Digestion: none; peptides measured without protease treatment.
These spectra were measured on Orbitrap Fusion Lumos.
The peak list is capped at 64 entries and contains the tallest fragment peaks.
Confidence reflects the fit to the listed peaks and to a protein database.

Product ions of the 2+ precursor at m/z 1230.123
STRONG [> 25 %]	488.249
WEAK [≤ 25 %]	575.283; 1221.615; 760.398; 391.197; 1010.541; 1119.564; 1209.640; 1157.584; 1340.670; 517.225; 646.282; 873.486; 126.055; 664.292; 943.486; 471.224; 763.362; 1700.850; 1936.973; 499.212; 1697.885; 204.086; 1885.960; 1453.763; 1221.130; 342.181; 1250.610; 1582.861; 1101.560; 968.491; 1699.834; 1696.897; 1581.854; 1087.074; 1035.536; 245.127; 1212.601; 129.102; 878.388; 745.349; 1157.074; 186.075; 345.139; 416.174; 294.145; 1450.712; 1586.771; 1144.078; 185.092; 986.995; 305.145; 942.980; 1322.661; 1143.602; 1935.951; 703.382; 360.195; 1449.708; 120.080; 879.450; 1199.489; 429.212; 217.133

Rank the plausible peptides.
ATDQTFVDKLMAQHLGKSPPFQ (prob. 99%)

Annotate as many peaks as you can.
  120.080 imm(F)
  185.092 internal SP
  217.133 internal PF-28
  245.127 internal PF
  294.145 y2
  342.181 internal PPF
  345.139 internal TDQ
  391.197 y3
  416.174 b4
  429.212 internal SPPF
  471.224 y4-17
  488.249 y4
  499.212 b5-18
  517.225 b5
  575.283 y5
  646.282 b6-18
  664.292 b6
  703.382 y6
  745.349 b7-18
  760.398 y7
  763.362 b7
  873.486 y8
  878.388 b8
  942.980 b17^2+
  943.486 b17^2+ 13C
  1010.541 y9
  1101.560 b10-18
  1119.564 b10
  1144.078 y20^2+
  1157.074 b21^2+
  1157.584 b21^2+ 13C
  1209.640 y11
  1221.130 parent-18^2+
  1221.615 parent-17^2+
  1250.610 b11
  1322.661 y12-18
  1340.670 y12
  1449.708 b13
  1450.712 b13 13C
  1453.763 y13
  1581.854 y14
  1582.861 y14 13C
  1586.771 b14
  1696.897 y15
  1699.834 b15
  1700.850 b15 13C

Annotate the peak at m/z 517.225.
The ion b5 gives the peak at m/z 517.225; it corresponds to the first 5 residues (ATDQT), charge 1+.

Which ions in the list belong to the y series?
y2, y3, y4, y5, y6, y7, y8, y9, y11, y12, y13, y14, y15 and y20.